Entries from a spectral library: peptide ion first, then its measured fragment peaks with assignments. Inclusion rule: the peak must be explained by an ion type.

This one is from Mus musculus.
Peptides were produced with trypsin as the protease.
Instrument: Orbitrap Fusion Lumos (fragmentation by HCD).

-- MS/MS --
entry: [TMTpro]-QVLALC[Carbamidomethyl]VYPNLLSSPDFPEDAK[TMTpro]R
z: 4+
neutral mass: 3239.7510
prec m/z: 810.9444
"mz","Relative","ion"
"120.081","42","immonium F"
"136.076","26","immonium Y"
"305.215","62","cleaved tag"
"433.273","33","b(1)"
"532.341","37","b(2)"
"583.830","36","y(7)²⁺"
"645.426","28","b(3)"
"716.460","100","b(4)"
"776.899","38","y(11)²⁺"
"829.549","28","b(5)"
"833.443","44","y(12)²⁺"
"989.576","26","b(6)"
"995.534","45","y(15)²⁺"
"1088.647","24","b(7)"
ID confidence: 0.99

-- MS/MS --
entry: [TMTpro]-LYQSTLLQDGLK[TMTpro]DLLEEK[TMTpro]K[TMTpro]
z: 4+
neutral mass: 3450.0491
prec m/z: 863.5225
"mz","Relative","ion"
"305.215","55","cleaved tag"
"390.304","20","a(1)"
"418.299","100","b(1)"
"442.314","19","y(2)²⁺"
"451.321","80","y(1)"
"506.835","13","y(3)²⁺"
"581.362","52","b(2)"
"684.439","34","y(6)²⁺"
"695.775","59","y(10)³⁺"
"709.420","34","b(3)"
"718.445","17","int(DGLK[TMTpro])"
"796.454","24","b(4)"
"859.018","14","precursor-H2O⁴⁺"
"859.267","37","precursor-NH3⁴⁺"
"879.487","33","b(5)-H2O"
"883.623","21","y(2)"
"897.499","43","b(5)"
"958.112","14","y(8)²⁺"
"992.568","16","b(6)-H2O"
"1000.916","14","b(18)³⁺"
"1010.586","41","b(6)"
"1042.596","17","b(13)²⁺"
"1043.151","39","y(10)²⁺"
"1100.671","20","y(11)²⁺"
"1123.674","32","b(7)"
"1141.706","31","y(4)"
"1156.184","17","y(12)-NH3²⁺"
"1164.705","17","y(12)²⁺"
"1221.240","19","y(13)²⁺"
"1251.725","12","b(8)"
"1366.756","28","b(9)"
ID confidence: 0.99